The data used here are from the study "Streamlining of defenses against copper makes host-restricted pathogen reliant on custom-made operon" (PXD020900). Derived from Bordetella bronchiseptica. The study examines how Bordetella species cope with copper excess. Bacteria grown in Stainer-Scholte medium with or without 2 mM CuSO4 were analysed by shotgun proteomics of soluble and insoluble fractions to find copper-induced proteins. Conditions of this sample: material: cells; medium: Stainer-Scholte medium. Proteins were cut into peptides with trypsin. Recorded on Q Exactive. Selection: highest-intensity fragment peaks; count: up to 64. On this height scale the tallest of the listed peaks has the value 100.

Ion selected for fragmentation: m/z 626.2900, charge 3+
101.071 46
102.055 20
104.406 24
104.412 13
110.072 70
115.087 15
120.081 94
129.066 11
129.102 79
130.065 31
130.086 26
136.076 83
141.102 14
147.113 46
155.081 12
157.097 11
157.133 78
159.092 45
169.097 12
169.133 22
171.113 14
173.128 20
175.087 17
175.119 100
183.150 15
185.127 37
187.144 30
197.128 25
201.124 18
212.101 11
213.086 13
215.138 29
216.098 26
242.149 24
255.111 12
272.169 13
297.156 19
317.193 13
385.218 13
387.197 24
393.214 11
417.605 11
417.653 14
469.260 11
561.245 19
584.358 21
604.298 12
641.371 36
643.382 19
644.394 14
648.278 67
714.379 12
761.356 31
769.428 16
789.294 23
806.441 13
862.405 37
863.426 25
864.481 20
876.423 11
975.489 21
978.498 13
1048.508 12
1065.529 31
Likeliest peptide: MQHNDYILTLSC[Propionamide]PDR (0.90)
Modified residues: propionamide on C12; Precursor mass error: -6.7 ppm; Taxon: Bordetella bronchiseptica; Residues whose order the peaks leave open: M1-Y6, P13-D14
Peak identities:
101.071 46 <imm. Q>
102.055 20 <?>
104.406 24 <?>
104.412 13 <?>
110.072 70 <imm. H>
115.087 15 <?>
120.081 94 <?>
129.066 11 <?>
129.102 79 <?>
130.065 31 <?>
130.086 26 <?>
136.076 83 <imm. Y>
141.102 14 <?>
147.113 46 <?>
155.081 12 <?>
157.097 11 <?>
157.133 78 <?>
159.092 45 <?>
169.097 12 <?>
169.133 22 <?>
171.113 14 <?>
173.128 20 <?>
175.087 17 <?>
175.119 100 <y1>
183.150 15 <?>
185.127 37 <?>
187.144 30 <?>
197.128 25 <?>
201.124 18 <?>
212.101 11 <?>
213.086 13 <?>
215.138 29 <?>
216.098 26 <?>
242.149 24 <?>
255.111 12 <?>
272.169 13 <?>
297.156 19 <?>
317.193 13 <?>
385.218 13 <?>
387.197 24 <y3>
393.214 11 <?>
417.605 11 <?>
417.653 14 <?>
469.260 11 <?>
561.245 19 <y4>
584.358 21 <?>
604.298 12 <?>
641.371 36 <?>
643.382 19 <?>
644.394 14 <?>
648.278 67 <y5>
714.379 12 <?>
761.356 31 <y6>
769.428 16 <?>
789.294 23 <b6>
806.441 13 <?>
862.405 37 <y7>
863.426 25 <?>
864.481 20 <?>
876.423 11 <?>
975.489 21 <y8>
978.498 13 <?>
1048.508 12 <?>
1065.529 31 <?>